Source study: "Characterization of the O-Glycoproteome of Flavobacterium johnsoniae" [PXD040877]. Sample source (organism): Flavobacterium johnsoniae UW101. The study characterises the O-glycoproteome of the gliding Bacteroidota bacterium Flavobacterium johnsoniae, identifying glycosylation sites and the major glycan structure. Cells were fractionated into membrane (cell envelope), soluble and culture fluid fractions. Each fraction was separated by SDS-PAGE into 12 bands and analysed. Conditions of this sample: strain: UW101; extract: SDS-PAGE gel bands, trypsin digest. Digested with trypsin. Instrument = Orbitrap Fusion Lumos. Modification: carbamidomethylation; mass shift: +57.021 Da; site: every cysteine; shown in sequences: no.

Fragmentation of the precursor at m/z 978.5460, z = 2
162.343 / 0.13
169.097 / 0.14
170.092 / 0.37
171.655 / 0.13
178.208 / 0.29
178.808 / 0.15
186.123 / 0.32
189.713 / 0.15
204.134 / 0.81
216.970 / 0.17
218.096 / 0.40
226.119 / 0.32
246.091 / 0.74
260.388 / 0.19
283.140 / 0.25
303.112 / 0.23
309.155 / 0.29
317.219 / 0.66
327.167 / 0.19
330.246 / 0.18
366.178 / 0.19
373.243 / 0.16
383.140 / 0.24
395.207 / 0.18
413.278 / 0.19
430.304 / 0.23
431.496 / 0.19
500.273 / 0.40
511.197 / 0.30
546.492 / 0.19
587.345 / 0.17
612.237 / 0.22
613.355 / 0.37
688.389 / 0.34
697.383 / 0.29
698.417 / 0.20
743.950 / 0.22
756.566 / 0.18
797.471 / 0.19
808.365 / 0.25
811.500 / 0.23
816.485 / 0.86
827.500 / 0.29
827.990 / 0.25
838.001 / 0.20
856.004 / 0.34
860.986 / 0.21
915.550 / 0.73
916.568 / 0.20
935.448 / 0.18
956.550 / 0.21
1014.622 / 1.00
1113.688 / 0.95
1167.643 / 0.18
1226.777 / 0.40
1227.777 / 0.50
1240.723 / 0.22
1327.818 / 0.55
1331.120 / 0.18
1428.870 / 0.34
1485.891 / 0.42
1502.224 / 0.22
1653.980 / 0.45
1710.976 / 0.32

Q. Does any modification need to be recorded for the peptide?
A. The answer is no.

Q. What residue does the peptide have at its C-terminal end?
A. Lysine (K).

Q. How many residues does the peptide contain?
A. A total of 19 residues.

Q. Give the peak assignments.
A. y9 1014.62, y10 1113.69, y7 816.49, y2 204.13, b2 246.09, y8 915.55, y3 317.22, y12 1327.82, y11 iso1 1227.78, y16 1653.98, y14 1485.89, internal KEEI 500.27, a2 218.10, y11 1226.78, y17 2+ 856.00, y6 688.39, y13 1428.87, internal GPA 226.12, y2-H2O 186.12, b6-NH3 511.20, y16 2+ 827.50, internal GPAG 283.14, b4-NH3 383.14, b3 303.11, y4 430.30, y4-NH3 413.28, internal PAGT 327.17, internal PA 169.10

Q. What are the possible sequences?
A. NMGPAGTTLVVVKEEILGK, near certain

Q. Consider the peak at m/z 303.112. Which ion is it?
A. m/z 303.112 corresponds to b3, i.e. the first 3 residues (NMG), charge 1+.